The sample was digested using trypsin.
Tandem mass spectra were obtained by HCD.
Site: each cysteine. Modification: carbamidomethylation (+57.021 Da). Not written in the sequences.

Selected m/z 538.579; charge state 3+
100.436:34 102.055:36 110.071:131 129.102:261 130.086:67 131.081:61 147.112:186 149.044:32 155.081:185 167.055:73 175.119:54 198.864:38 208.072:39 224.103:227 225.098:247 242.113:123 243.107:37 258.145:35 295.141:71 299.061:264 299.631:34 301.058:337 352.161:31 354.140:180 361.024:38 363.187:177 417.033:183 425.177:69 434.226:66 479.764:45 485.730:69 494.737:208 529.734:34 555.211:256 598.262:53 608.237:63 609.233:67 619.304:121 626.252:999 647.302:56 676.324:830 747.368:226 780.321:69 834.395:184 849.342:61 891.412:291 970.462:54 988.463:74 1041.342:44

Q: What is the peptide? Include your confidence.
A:
1) SHESNAPGSAGGQASEK (prob. 0.99)

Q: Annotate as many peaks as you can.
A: {"imm(E)": 102.055, "imm(H)": 110.071, "y1-H2O": 129.102, "y1-NH3": 130.086, "y1": 147.112, "PG internal": 155.081, "PGS-H2O internal": 224.103, "b2": 225.098, "PGS internal": 242.113, "GGQ internal": 243.107, "y2-H2O": 258.145, "b3": 354.140, "y3": 363.187, "b9-H2O^2+": 425.177, "y4": 434.226, "y11-H2O^2+": 485.730, "y11^2+": 494.737, "b5": 555.211, "b6-H2O": 608.237, "b6-NH3": 609.233, "y6": 619.304, "b6": 626.252, "y7": 676.324, "y8": 747.368, "b8": 780.321, "y9": 834.395, "b9-H2O": 849.342, "y10": 891.412, "y11-H2O": 970.462, "y11": 988.463}

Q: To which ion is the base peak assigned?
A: m/z: 626.252 | Ion: b6 | Description: the first 6 residues (SHESNA), charge 1+

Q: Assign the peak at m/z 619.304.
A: For m/z 619.304, the assignment is y6: the last 6 residues (GQASEK), charge 1+.

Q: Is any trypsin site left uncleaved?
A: Missed cleavages: none.